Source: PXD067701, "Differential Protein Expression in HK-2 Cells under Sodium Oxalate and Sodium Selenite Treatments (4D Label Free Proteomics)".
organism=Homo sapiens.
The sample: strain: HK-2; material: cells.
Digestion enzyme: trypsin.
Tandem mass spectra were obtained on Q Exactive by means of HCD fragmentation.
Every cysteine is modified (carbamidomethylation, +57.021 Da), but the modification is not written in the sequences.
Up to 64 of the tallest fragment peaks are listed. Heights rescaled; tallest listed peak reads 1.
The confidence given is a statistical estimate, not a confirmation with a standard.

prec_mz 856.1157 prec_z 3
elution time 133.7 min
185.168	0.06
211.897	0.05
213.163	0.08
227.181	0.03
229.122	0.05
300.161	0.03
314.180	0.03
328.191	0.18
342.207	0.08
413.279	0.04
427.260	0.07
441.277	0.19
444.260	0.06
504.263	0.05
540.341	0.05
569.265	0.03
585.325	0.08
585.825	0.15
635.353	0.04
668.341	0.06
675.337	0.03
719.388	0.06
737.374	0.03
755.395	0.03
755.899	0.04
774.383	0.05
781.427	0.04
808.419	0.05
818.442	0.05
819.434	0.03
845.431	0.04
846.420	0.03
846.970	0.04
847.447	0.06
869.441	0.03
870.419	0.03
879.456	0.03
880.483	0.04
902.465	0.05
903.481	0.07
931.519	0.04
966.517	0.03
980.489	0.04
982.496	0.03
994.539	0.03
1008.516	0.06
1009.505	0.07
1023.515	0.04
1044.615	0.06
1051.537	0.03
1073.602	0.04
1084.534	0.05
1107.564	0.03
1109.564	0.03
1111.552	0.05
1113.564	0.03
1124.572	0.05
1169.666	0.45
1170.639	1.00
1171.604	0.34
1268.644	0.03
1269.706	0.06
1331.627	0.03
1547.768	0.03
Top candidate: LDAVSEVLHSESSVFGQIENHLR (prob. 90%)
Elemental formula: C111H176N32O38
Calculated monoisotopic mass: 2565.2823 Da
Precursor error: +16.7 ppm
Backbone bonds with an ion: 8 of 22
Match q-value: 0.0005
Protein: DNA mismatch repair protein Msh3 (MSH3, P20585)
Position in protein: 594-616
Protein's organism: Homo sapiens
What each peak is:
668.341 → y5
229.122 → b2
1084.534 → y19^2
781.427 → y6
966.517 → y8
870.419 → y15^2
1051.537 → b10
1113.564 → y9